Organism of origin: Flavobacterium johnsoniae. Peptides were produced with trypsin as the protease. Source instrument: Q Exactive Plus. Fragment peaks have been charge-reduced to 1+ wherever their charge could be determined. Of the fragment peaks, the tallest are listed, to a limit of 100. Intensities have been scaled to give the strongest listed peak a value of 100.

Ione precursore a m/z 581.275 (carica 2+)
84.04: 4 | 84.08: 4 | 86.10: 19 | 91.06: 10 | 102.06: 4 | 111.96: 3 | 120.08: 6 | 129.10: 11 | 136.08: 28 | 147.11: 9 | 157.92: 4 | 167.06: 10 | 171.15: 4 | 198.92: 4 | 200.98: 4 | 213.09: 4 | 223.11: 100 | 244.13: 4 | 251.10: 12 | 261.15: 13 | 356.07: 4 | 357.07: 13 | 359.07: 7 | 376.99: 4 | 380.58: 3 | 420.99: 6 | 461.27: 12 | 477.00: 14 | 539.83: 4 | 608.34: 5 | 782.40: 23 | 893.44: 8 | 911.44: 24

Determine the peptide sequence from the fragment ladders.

Precursor neutral mass is 1160.535 Da (m/z 581.275, charge state 2+).

Series: y; read from: C-terminus; start: water plus a proton (19.018):
y1 147.11: +128.09 = K
y2 261.15: +114.04 = N
y4 461.27: +200.12 = perhaps L/I + S, or T + V (order unknown)
y5 608.34: +147.07 = F
y7 782.40: +174.06 = perhaps A + C, or S + S (order unknown)
y8 911.44: +129.04 = E
What remains between the final y ion and the whole peptide (MH+)? 250.10 = perhaps S + Y (order unknown)

These steps get as far as [250.10 Da]E[174.06 Da]F[200.12 Da]NK, leaving the gaps open.

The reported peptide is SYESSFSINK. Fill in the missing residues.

250.10: SY, 250.095 by calculation
174.06: SS, 174.064 by calculation
200.12: SI, 200.116 by calculation
Peptide mass: 1160.535 Da (calculated).

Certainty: 0.99
Fragment ions:
ion	m/z
y1	147.11
y2	261.15
y4	461.27
y5	608.34
y7	782.40
y8	911.44
b2	251.10
y1-H2O	129.10
y2-NH3	244.13
a2	223.11
imm(E-H2O)	84.04
imm(K-NH3)	84.08
imm(L/I)	86.10
imm(E)	102.06
imm(F)	120.08
imm(Y)	136.08